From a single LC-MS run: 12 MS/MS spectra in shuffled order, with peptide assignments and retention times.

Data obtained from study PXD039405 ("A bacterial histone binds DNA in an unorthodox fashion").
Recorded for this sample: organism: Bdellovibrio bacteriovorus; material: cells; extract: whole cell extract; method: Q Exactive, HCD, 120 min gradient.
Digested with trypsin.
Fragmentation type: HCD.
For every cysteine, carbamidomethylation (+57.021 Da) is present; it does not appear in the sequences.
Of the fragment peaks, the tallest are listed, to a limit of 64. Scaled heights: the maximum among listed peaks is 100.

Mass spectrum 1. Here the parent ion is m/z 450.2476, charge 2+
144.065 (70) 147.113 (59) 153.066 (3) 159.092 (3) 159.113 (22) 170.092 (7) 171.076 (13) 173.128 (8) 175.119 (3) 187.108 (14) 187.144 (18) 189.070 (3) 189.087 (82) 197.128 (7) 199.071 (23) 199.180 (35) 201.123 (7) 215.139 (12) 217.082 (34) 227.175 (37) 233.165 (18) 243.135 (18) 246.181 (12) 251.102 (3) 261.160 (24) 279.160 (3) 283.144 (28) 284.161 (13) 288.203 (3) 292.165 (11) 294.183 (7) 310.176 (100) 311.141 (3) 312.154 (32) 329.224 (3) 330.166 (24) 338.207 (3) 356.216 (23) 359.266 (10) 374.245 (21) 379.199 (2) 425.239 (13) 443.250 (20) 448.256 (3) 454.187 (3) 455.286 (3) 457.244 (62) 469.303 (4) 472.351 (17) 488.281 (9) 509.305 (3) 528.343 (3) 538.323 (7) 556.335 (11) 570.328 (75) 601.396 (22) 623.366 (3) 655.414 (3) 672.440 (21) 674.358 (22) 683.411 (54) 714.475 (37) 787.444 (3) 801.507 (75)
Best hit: DTLLFYK [high]
Peaks accounted for:
y1 147.113
y2 310.176
y3 457.244
y4 570.328
y5 683.411
b2 217.082
b3 330.166
b4 443.250
y2-H2O 292.165
b2-H2O 199.071
b3-H2O 312.154
b4-H2O 425.239
a2 189.087
TL-CO internal 187.144
TL-H2O internal 197.128
LL-CO internal 199.180
TL internal 215.139
LL internal 227.175
LF-CO internal 233.165
LF internal 261.160
FY-CO internal 283.144
FY internal 311.141
LLF internal 374.245
Looks chimeric with: VSLELIVK [z=2] - b2 187.108, y2 246.181, y3 359.266, y4 472.351, y5 601.396, y6 714.475, y7 801.507
Eluted at 105.5 min

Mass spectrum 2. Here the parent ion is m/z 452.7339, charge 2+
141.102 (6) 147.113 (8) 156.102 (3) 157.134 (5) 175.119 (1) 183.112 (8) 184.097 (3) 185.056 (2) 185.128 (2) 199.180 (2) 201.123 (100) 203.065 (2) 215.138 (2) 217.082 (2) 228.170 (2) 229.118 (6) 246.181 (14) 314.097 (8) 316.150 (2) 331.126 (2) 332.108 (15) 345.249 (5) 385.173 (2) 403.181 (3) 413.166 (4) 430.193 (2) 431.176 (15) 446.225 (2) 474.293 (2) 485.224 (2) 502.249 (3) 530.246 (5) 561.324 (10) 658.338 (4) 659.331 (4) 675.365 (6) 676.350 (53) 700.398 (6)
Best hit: DLSDLVDK [fairly high]
Peaks accounted for:
y1 147.113
y4 474.293
y6 676.350
b2 229.118
b3 316.150
b4 431.176
y6-H2O 658.338
b4-H2O 413.166
a2 201.123
a4 403.181
SD-H2O internal 185.056
SD internal 203.065
Eluted at 59.7 min

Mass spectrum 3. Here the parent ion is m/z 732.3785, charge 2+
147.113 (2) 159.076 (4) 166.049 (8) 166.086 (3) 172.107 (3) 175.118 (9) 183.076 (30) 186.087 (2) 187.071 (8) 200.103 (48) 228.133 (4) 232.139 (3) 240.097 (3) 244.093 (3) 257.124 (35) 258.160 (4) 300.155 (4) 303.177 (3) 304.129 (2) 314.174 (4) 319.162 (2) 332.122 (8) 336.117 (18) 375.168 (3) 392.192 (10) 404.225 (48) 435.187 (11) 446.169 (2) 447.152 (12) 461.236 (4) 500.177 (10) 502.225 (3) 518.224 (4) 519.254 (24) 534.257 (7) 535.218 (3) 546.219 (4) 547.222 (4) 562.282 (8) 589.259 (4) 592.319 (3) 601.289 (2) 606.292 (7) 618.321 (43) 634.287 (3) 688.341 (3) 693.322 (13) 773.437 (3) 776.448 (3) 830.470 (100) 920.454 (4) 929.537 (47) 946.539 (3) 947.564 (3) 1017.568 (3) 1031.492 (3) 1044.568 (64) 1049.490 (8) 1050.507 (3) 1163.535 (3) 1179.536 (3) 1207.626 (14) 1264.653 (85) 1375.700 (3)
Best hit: AQGYDVVIVDTAGR [high]
Peaks accounted for:
y1 175.118
y2 232.139
y3 303.177
y4 404.225
y5 519.254
y6 618.321
y8 830.470
y9 929.537
y10 1044.568
y11 1207.626
y12 1264.653
b2 200.103
b3 257.124
b5 535.218
b6 634.287
y5-NH3 502.225
y6-NH3 601.289
y13-NH3 1375.700
y13-NH3++ 688.341
b2-NH3 183.076
b3-NH3 240.097
a2 172.107
QG internal 186.087
GYD internal 336.117
GYDV internal 435.187
Eluted at 95.9 min

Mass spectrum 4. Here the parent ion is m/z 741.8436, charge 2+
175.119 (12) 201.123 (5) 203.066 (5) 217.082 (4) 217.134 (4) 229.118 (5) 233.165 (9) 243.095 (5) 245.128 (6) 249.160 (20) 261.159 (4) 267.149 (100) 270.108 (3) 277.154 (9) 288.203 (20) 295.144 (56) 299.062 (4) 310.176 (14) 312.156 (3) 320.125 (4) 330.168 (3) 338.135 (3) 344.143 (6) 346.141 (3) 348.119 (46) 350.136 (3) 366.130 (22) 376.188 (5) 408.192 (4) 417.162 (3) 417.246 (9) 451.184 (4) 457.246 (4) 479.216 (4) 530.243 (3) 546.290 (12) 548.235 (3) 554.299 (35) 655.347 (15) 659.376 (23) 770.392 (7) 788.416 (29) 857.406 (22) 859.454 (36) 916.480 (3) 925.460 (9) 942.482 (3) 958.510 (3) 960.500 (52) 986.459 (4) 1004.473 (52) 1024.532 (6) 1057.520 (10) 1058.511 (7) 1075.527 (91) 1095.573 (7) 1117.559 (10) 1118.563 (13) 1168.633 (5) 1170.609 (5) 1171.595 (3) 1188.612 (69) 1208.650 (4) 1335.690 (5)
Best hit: DSYIFSDTPFYK [high]
Peaks accounted for:
y2 310.176
y3 457.246
y4 554.299
y5 655.347
y7 857.406
y8 1004.473
y9 1117.559
b2 203.066
b3 366.130
b4 479.216
y8-H2O 986.459
b3-H2O 348.119
a3 338.135
FSD internal 350.136
PFY internal 408.192
FSDT internal 451.184
y9 13C 1118.563
Looks chimeric with: FFIDTAEIEEIR [z=2] - y1 175.119, y2 288.203, b2 295.144, y3 417.246, y4 546.290, y5 659.376, y6 788.416, y7 859.454, y8 960.500, y9 1075.527, y10 1188.612, y11 1335.690
Eluted at 126.6 min

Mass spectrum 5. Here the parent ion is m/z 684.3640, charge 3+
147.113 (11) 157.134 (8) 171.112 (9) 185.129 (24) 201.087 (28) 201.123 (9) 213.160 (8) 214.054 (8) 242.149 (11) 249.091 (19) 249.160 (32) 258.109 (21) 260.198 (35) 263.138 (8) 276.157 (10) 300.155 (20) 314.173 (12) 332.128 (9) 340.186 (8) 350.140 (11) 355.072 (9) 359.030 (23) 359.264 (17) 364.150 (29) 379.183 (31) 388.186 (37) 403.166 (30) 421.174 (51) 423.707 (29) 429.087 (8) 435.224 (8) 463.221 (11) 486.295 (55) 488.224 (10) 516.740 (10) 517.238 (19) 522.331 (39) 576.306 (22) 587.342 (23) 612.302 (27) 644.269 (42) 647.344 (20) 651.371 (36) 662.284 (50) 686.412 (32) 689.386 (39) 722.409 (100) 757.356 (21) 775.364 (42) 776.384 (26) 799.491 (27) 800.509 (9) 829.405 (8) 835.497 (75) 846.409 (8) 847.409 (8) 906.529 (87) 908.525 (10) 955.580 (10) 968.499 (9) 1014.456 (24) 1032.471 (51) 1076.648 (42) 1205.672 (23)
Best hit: TM[+15.9949]TAPGSLAEGLALAEYVLK [high]
Peaks accounted for:
y1 147.113
y2 260.198
y3 359.264
y4 522.331
y5 651.371
y6 722.409
y7 835.497
y8 906.529
y10 1076.648
y11 1205.672
b2 249.091
b3 350.140
b4 421.174
b7 662.284
b8 775.364
b9 846.409
b11 1032.471
b3-H2O 332.128
b4-H2O 403.166
b7-H2O 644.269
b8-H2O 757.356
b11-H2O 1014.456
LA-CO internal 157.134
GL internal 171.112
LA internal 185.129
AE internal 201.087
SL internal 201.123
VL internal 213.160
GLA internal 242.149
AEG internal 258.109
YV internal 263.138
EGL internal 300.155
LAE internal 314.173
AEY internal 364.150
AEYV internal 463.221
b9 13C 847.409
Looks chimeric with: YIVEALIQYGVIVTPLEK [z=3] - y2 276.157, y4 486.295, b5 576.306, y5 587.342, y6 686.412, b6 689.386, y7 799.491, y9 955.580
Eluted at 138.3 min

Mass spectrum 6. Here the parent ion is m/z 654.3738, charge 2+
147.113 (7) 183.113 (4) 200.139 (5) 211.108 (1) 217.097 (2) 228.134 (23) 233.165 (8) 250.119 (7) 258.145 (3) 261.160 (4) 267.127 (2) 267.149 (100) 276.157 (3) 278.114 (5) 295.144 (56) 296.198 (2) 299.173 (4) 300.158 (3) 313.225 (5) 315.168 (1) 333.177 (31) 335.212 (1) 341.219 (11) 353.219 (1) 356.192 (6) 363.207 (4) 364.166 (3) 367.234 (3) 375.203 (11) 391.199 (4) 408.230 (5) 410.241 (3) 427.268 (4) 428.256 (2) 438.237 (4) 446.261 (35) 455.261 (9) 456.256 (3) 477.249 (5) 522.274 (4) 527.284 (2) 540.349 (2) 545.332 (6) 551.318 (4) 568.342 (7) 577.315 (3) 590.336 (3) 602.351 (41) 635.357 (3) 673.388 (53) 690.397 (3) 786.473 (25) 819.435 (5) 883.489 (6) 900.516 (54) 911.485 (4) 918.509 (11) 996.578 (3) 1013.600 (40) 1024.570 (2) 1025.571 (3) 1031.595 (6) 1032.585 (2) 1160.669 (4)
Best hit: FFINLAGVIGEK [high]
Peaks accounted for:
y1 147.113
y2 276.157
y3 333.177
y4 446.261
y5 545.332
y6 602.351
y7 673.388
y8 786.473
y9 900.516
y10 1013.600
y11 1160.669
b2 295.144
b3 408.230
b4 522.274
b5 635.357
b10 1032.585
y2-H2O 258.145
y3-H2O 315.168
y4-H2O 428.256
y9-NH3 883.489
y10-NH3 996.578
a2 267.149
IN-CO internal 200.139
IN internal 228.134
FI-CO internal 233.165
FI internal 261.160
NLA internal 299.173
IGE internal 300.158
INL internal 341.219
NLAG internal 356.192
FIN internal 375.203
Eluted at 130.9 min

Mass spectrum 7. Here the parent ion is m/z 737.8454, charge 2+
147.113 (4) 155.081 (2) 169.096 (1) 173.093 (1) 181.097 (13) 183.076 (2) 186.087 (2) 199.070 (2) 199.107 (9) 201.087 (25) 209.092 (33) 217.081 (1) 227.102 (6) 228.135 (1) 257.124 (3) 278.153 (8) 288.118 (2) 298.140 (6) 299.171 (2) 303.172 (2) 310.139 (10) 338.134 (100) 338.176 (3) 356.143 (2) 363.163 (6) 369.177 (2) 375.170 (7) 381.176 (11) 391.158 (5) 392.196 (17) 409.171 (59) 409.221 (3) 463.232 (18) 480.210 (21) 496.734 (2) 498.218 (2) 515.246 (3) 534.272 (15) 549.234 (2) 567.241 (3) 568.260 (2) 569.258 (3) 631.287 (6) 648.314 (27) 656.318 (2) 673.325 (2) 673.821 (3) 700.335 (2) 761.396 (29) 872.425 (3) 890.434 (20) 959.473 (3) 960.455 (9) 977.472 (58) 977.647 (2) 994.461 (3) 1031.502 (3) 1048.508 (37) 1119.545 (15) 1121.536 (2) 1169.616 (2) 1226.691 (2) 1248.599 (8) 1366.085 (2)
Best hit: EPEAASELNAANMK [high]
Peaks accounted for:
y1 147.113
y2 278.153
y3 392.196
y4 463.232
y5 534.272
y6 648.314
y7 761.396
y8 890.434
y9 977.472
y10 1048.508
y11 1119.545
y12 1248.599
y13++ 673.325
b2 227.102
b3 356.143
b5 498.218
y3-NH3 375.170
y6-NH3 631.287
y8-H2O 872.425
b2-H2O 209.092
b3-H2O 338.134
b4-H2O 409.171
b5-H2O 480.210
b6-H2O 567.241
a2 199.107
EA-CO internal 173.093
EA-H2O internal 183.076
NA internal 186.087
SE-H2O internal 199.070
EA internal 201.087
SE internal 217.081
LN internal 228.135
NAA internal 257.124
ASE internal 288.118
PEA internal 298.140
LNA internal 299.171
PEAA internal 369.177
y13++ 13C 673.821
Eluted at 70.8 min

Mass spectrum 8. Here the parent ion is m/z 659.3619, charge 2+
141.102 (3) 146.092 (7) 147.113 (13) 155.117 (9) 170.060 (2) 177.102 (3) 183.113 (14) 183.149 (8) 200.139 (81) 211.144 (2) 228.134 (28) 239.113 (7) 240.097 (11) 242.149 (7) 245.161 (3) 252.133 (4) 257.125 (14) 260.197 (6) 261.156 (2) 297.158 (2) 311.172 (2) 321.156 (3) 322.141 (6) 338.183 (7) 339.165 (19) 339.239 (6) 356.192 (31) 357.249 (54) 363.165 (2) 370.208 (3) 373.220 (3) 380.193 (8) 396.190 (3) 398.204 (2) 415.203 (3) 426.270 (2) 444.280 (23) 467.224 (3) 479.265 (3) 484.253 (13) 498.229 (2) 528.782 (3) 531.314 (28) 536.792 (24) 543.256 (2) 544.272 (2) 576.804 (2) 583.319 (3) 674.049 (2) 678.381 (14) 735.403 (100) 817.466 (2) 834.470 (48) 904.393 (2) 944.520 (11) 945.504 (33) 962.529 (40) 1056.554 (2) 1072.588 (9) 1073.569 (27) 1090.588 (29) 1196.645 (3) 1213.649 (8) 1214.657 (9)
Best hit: NLQQVGFSSPLK [high]
Peaks accounted for:
y1 147.113
y2 260.197
y3 357.249
y4 444.280
y5 531.314
y6 678.381
y7 735.403
y8 834.470
y9 962.529
y10 1090.588
b2 228.134
b3 356.192
b4 484.253
b5 583.319
y3-H2O 339.239
y4-H2O 426.270
y9-H2O 944.520
y9-NH3 945.504
y10-NH3 1073.569
y10-H2O++ 536.792
b3-H2O 338.183
b3-NH3 339.165
b4-NH3 467.224
a2 200.139
PL-CO internal 183.149
PL internal 211.144
LQ internal 242.149
QQ internal 257.125
FSS internal 322.141
LQQ internal 370.208
Eluted at 93.1 min

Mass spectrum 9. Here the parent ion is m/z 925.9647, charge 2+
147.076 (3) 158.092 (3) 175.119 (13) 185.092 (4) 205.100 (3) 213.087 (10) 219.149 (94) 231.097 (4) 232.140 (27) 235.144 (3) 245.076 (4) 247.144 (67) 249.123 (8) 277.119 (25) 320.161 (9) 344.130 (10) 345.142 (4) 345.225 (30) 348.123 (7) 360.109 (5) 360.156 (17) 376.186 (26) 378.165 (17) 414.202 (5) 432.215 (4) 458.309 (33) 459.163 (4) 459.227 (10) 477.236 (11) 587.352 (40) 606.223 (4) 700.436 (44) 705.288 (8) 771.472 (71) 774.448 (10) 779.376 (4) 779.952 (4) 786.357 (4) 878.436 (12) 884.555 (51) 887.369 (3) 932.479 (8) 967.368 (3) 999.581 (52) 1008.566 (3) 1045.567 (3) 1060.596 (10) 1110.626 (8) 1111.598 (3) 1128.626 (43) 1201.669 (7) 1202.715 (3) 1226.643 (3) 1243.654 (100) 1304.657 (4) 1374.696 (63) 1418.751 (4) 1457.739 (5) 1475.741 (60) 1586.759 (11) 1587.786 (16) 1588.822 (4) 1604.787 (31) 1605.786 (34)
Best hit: VFETMDEDLAIEILGR [high]
Peaks accounted for:
y1 175.119
y2 232.140
y3 345.225
y4 458.309
y5 587.352
y6 700.436
y7 771.472
y8 884.555
y9 999.581
y10 1128.626
y11 1243.654
y12 1374.696
y13 1475.741
y14 1604.787
b2 247.144
b3 376.186
b4 477.236
b8 967.368
y1-NH3 158.092
y10-NH3 1111.598
y13-H2O 1457.739
y14-H2O 1586.759
b4-H2O 459.227
b6-H2O 705.288
a2 219.149
ET-H2O internal 213.087
ET internal 231.097
DE internal 245.076
FE-CO internal 249.123
FE internal 277.119
TMD internal 348.123
FET-H2O internal 360.156
FET internal 378.165
y14 13C 1605.786
Eluted at 136.7 min

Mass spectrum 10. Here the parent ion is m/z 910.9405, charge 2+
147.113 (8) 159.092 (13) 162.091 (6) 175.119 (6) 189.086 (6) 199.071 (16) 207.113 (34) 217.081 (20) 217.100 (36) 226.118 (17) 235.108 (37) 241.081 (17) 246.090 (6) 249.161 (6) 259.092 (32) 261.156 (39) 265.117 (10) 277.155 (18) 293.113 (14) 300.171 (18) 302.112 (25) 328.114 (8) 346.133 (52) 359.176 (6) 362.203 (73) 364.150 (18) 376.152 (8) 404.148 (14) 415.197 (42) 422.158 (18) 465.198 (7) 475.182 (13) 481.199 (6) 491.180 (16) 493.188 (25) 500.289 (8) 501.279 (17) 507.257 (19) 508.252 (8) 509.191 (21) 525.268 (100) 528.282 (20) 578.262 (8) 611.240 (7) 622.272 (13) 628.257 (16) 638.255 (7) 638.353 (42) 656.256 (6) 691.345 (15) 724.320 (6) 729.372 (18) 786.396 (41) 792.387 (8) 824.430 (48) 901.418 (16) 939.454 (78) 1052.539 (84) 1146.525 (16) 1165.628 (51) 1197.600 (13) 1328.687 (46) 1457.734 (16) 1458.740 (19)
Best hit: FSEEYLLDWLYTNK [high]
Peaks accounted for:
y1 147.113
y2 261.156
y3 362.203
y4 525.268
y5 638.353
y6 824.430
y7 939.454
y8 1052.539
y9 1165.628
y10 1328.687
y11 1457.734
y11++ 729.372
b2 235.108
b3 364.150
b4 493.188
b5 656.256
y4-H2O 507.257
b2-H2O 217.100
b4-H2O 475.182
a2 207.113
a4 465.198
a5 628.257
SE-CO internal 189.086
SE-H2O internal 199.071
SE internal 217.081
EE-H2O internal 241.081
YL-CO internal 249.161
EE internal 259.092
YT internal 265.117
YL internal 277.155
EY internal 293.113
WL internal 300.171
DW internal 302.112
EEY-H2O internal 404.148
LDW internal 415.197
EEY internal 422.158
SEEY internal 509.191
LLDW internal 528.282
DWLY internal 578.262
imm W 159.092
y11 13C 1458.740
Looks chimeric with: NMITGAAQMDGAILVVSSADGPMPQTR [z=3] - y1 175.119, b2 246.090, b3 359.176, y4 501.279, y7 786.396, y8 901.418, y11 1146.525
Eluted at 137.2 min

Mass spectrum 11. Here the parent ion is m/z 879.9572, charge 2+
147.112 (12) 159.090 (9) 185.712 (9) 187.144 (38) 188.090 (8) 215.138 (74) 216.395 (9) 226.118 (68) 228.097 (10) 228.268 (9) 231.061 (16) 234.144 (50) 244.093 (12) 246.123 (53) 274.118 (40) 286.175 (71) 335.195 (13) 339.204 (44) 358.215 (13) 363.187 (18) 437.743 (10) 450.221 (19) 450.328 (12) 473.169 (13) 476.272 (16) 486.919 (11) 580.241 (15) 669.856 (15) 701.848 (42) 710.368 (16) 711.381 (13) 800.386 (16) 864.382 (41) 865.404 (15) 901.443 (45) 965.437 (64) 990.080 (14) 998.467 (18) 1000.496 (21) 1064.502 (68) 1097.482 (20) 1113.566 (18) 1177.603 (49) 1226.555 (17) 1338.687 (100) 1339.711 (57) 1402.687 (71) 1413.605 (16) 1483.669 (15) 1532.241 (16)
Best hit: TLAAPQLVTGQVEEM[+15.9949]R [high]
Peaks accounted for:
y4 580.241
y7 864.382
y8 965.437
y9 1064.502
y10 1177.603
y12 1402.687
y12++ 701.848
b2 215.138
b3 286.175
y7-CH4SO 800.386
y9-CH4SO 1000.496
y12-CH4SO++ 669.856
b4-H2O 339.204
a2 187.144
PQ internal 226.118
Eluted at 94.6 min

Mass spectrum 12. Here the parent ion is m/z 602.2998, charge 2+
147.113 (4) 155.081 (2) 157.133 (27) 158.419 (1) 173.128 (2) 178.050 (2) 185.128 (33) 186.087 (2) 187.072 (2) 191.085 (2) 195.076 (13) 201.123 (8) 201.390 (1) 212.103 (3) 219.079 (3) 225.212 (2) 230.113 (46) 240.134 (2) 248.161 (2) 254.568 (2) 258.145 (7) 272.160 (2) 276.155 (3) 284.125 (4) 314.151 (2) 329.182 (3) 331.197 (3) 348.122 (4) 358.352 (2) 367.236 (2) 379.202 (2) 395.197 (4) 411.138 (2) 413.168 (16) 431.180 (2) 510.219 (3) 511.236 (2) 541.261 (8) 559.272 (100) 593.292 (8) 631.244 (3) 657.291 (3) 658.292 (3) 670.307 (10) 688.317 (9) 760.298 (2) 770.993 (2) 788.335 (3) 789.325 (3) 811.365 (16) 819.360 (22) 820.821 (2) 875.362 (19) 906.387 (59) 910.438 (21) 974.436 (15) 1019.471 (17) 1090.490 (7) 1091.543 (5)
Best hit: LAISMEPGEEK [high]
Peaks accounted for:
y1 147.113
y2 276.155
y5 559.272
y6 688.317
y7 819.360
y8 906.387
y9 1019.471
b2 185.128
y2-H2O 258.145
y5-H2O 541.261
y6-H2O 670.307
b4-H2O 367.236
b9-H2O 910.438
a2 157.133
precursor-H2O++ 593.292
PG internal 155.081
IS-CO internal 173.128
GE internal 187.072
SM-CO internal 191.085
IS internal 201.123
SM internal 219.079
AIS internal 272.160
EPG internal 284.125
SME internal 348.122
EPGE internal 413.168
Looks chimeric with: TQVSMFDM[+15.9949]TK [z=2] - b2 230.113, y2 248.161, b3 329.182, y3 395.197, y4 510.219, y5 657.291, y6 788.335, y7 875.362, y8 974.436
Eluted at 77.3 min